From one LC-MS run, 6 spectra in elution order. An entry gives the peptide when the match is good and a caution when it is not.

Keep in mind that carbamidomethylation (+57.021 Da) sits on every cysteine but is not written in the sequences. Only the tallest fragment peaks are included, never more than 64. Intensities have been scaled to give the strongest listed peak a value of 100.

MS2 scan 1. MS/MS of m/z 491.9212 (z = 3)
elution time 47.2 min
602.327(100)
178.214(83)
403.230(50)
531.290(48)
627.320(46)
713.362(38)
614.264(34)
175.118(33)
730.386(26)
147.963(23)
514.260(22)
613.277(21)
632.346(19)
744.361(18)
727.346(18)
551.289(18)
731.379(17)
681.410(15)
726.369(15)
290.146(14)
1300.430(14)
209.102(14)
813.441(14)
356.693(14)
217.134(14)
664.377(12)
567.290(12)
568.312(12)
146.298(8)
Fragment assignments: 602.327 = y5, 403.230 = y3, 531.290 = y4, 713.362 = y6-NH3, 614.264 = b4-NH3, 175.118 = y1, 730.386 = y6, 514.260 = y4-NH3, 613.277 = b4-H2O, 727.346 = b5-NH3, 290.146 = y2, 356.693 = y6-H2O++
Candidate sequences: {"QK[+114.0429]EMLQAQLDR": "firm, 99%"}
Formula: C60H104N20O21S
Calculated mass: 1472.7406 Da
Error: +0.8 ppm
Protein's organism: Homo sapiens
Stretches of unproven order: Q1-L5

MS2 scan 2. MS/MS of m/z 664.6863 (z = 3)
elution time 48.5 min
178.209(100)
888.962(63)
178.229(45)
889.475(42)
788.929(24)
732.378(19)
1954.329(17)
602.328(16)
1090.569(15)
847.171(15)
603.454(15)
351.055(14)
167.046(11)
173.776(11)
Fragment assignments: 888.962 = y14++, 788.929 = y12++, 732.378 = y11++, 602.328 = y9++, 1090.569 = y8
Candidate sequences: {"SKAELMEISEDK[+114.0429]TKIR": "tentative, 45%", "SKAELMEISEDKTK[+114.0429]IR": "tentative, 45%"}
Protein's organism: Homo sapiens

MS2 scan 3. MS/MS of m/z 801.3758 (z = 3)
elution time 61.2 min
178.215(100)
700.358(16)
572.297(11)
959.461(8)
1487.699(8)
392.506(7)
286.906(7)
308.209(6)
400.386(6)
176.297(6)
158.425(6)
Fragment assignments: 700.358 = y5, 572.297 = y4, 959.461 = y8
Candidate sequences: {"WNSDDLNASPK[+114.0429]TSATQPWNR": "tentative, 60%", "something unlisted": "tentative, 40%"}

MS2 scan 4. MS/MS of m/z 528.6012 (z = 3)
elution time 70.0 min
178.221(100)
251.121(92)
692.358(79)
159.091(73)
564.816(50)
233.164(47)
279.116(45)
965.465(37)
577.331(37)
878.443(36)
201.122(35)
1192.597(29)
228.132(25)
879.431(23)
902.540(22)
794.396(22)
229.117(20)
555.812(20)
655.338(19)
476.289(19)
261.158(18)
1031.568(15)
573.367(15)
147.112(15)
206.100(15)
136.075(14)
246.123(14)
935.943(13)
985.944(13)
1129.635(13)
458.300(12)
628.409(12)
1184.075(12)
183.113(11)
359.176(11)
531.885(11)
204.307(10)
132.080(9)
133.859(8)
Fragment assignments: 251.121 = a2, 692.358 = y5, 159.091 = immonium W, 233.164 = int(FI-CO), 279.116 = b2, 965.465 = y7, 577.331 = y4, 878.443 = y6, 201.122 = int(LS), 1192.597 = y10, 228.132 = int(IGG), 476.289 = y3, 261.158 = int(FI), 147.112 = y1, 183.113 = int(LS-H2O)
Candidate sequences: {"MFIGGLSWDTSK[+114.0429]K": "good, 95%"}
Formula: C71H110N18O21S
Calculated mass: 1582.7814 Da
Error: +0.3 ppm
Protein's organism: Homo sapiens
Stretches of unproven order: M1-F2, G4-L6, S11-K12

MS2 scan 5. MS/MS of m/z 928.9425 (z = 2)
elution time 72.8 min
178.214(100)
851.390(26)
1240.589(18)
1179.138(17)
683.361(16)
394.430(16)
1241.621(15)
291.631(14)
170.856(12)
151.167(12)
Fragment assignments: 851.390 = y7, 1240.589 = b10
Candidate sequences: {"ISMADVK[+114.0429]FSFQCPGR": "tentative, 60%", "something unlisted": "tentative, 40%"}

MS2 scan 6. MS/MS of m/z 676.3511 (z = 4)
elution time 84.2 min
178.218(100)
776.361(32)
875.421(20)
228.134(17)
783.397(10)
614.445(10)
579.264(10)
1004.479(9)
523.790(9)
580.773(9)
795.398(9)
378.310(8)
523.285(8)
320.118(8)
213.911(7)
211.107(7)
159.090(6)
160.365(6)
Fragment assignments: 776.361 = y6, 875.421 = y7, 228.134 = b2, 1004.479 = y8, 211.107 = b2-NH3, 159.090 = immonium W
Candidate sequences: {"LNLSTRPEK[+114.0429]FLGDIEVWDQAEK": "tentative, 60%", "something unlisted": "tentative, 40%"}

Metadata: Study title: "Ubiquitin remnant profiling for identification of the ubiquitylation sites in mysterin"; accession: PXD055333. Source organism: Homo sapiens. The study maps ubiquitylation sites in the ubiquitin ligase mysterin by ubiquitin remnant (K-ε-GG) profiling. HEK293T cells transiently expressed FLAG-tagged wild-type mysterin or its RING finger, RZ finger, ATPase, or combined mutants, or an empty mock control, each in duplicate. The sample: strain: HEK293T; material: cells; genotype: mysterin RING finger and RZ finger mutant (H4014N/H4509A) overexpression; extract: K-ε-GG ubiquitin remnant peptide enrichment. Proteolysis: trypsin. Recorded with HCD fragmentation (instrument: Orbitrap Fusion Lumos).